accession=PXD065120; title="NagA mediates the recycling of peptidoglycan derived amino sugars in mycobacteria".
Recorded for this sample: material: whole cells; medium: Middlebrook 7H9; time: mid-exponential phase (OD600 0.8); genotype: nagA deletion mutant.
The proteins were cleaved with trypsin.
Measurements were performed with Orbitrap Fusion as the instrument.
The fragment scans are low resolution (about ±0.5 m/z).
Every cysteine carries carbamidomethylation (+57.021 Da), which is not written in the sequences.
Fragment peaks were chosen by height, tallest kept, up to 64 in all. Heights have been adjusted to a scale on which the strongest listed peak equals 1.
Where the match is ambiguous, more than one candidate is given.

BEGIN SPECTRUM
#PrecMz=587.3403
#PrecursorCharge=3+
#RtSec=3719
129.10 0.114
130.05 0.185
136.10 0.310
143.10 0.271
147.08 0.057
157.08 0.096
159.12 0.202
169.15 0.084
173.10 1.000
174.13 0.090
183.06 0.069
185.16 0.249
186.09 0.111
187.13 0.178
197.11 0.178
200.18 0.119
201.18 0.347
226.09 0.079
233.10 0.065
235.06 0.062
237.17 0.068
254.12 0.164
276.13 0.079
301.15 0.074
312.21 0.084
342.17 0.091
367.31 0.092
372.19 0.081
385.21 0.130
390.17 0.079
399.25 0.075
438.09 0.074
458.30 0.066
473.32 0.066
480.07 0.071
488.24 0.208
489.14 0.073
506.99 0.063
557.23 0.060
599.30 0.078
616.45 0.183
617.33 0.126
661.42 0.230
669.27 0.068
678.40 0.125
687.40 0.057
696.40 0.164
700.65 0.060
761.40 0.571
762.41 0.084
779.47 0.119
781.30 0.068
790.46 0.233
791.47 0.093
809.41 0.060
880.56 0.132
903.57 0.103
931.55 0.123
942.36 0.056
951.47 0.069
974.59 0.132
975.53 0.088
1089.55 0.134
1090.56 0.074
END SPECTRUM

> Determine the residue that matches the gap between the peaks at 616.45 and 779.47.
Difference 163.02, in line with tyrosine (Y) (residue mass 163.06).

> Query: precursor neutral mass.
Computed: 1758.999 Da. Method: (m/z − 1.00728) × 3.

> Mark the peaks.
136.10 imm. Y | 157.08 y1-H2O | 200.18 b3²⁺ | 276.13 y2 | 372.19 y3-NH3 | 390.17 y6²⁺ | 399.25 b3 | 488.24 y4 | 489.14 y4+i | 599.30 y5-NH3 | 616.45 y5 | 678.40 b6-H2O | 696.40 b6 | 761.40 y6-H2O | 779.47 y6 | 809.41 b7 | 880.56 y7 or b8 | 951.47 y8

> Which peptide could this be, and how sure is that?
EIRPVTIATYQVITR
P(correct): 0.99